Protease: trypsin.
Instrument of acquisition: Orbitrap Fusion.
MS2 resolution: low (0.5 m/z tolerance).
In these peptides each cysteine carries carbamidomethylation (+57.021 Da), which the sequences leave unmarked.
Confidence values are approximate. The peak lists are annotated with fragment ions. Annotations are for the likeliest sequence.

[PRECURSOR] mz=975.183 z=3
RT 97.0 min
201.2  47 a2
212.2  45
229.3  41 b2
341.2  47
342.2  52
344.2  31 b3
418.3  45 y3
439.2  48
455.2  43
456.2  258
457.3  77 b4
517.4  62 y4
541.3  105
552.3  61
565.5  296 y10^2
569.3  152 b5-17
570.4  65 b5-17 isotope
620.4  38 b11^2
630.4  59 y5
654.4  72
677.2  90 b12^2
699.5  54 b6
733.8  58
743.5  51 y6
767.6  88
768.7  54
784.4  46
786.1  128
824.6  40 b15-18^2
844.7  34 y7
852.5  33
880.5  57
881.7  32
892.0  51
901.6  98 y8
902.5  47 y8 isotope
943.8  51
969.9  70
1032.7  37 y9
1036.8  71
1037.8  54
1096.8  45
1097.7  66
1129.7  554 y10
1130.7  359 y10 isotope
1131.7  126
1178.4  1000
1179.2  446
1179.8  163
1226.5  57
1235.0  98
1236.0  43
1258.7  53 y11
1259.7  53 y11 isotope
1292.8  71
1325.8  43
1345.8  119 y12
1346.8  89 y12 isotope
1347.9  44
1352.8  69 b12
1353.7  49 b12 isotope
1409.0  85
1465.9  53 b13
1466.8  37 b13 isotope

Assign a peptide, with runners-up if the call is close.
* VEDIELPEKADILISEPMGTLLVNER (0.99)

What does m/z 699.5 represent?
The m/z 699.5 peak is b6, meaning the first 6 residues (VEDIEL), charge 1+.

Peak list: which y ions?
y3, y4, y5, y6, y7, y8, y9, y10, y11 and y12.

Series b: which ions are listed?
b2, b3, b4, b6, b11, b12 and b13.

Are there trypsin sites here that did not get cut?
1, after K9.